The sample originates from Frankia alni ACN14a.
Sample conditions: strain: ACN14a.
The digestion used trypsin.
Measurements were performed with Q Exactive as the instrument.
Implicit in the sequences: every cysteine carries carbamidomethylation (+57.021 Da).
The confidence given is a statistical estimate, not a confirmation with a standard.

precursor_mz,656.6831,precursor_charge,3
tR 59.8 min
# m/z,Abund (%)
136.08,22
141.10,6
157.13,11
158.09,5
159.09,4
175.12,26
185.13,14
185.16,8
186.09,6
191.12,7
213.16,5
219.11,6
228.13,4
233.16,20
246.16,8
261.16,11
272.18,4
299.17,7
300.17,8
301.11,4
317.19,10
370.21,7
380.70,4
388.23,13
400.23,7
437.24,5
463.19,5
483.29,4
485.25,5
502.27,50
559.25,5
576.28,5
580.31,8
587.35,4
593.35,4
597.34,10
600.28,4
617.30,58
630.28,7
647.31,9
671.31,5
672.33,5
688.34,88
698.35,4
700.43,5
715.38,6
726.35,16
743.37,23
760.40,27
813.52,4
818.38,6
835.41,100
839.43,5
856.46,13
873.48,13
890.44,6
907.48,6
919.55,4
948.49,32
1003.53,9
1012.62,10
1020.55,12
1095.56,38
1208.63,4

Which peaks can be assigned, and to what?
835.41  y8
688.34  y7
617.30  y6
502.27  y5
1095.56  y10
948.49  y9
760.40  b7
175.12  y1
136.08  imm. Y
233.16  int IF-CO
185.13  b2
873.48  b8
388.23  y4
856.46  b8-NH3
1020.55  b9
261.16  int IF
157.13  a2
597.34  b6
317.19  y3
1003.53  b9-NH3
580.31  b6-NH3
246.16  y2
300.17  y3-NH3
370.21  int ALNA
299.17  int ALN
191.12  int FA-CO
818.38  y8-NH3
186.09  int NA
219.11  int FA
485.25  y5-NH3
463.19  int NANY
158.09  y1-NH3
671.31  y7-NH3
301.11  int ADN
228.13  int LN
600.28  y6-NH3
483.29  b5

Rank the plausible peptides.
IALNANYIFLFADNAAAR (0.99)

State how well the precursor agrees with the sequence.
Computed m/z 656.6828, giving +0.5 ppm error.

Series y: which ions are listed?
y1, y2, y3, y4, y5, y6, y7, y8, y9 and y10.

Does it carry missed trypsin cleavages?
No missed cleavages.

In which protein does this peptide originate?
Carnitine O-acetyltransferase (FRAAL1805, Q0RPS4), residues 100 to 117.